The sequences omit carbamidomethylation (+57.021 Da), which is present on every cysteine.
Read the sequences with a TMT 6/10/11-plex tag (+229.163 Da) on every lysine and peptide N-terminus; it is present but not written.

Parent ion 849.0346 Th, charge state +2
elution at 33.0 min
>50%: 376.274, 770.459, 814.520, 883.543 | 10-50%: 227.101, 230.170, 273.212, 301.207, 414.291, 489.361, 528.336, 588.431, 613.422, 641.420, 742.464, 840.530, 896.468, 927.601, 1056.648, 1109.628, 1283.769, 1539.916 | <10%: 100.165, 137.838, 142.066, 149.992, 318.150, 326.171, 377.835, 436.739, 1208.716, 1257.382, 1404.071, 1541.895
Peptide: AINIEIPEVLK - very strong, 99%
Formula: C73[13C]8H139N15[15N]2O21 | Calculated mass: 1696.0541 Da | Mass error: +0.3 ppm | Backbone bonds with an ion: 9 of 10 | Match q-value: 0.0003 | From protein: MSL complex subunit 3 (MSL3, A0A1D5PS75) | Residues: 172-182 | Precursor neutral mass: 1696.055 Da | Order not shown by the fragments: P7-E8
Explained peaks: 227.101 int(PE), 230.170 cleaved tag, 273.212 a1+, 301.207 b1+, 326.171 int(PEV), 376.274 y1+, 414.291 b2+, 489.361 y2+, 528.336 b3+, 588.431 y3+, 613.422 a4+, 641.420 b4+, 742.464 a5+, 770.459 b5+, 814.520 y5+, 840.530 precursor-NH3++, 883.543 b6+, 927.601 y6+, 1056.648 y7+, 1109.628 b8+, 1208.716 b9+, 1283.769 y9+

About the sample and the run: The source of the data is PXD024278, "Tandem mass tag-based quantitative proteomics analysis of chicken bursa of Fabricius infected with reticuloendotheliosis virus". Sample species: Gallus gallus. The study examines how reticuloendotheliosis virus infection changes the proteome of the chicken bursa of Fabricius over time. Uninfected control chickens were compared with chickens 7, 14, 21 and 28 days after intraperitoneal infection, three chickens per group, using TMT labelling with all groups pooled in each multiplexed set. Sample conditions: strain: specific-pathogen-free chicken; material: bursa of Fabricius; fraction: 5. Enzyme used for proteolysis: trypsin. Acquired on Q Exactive Plus with HCD.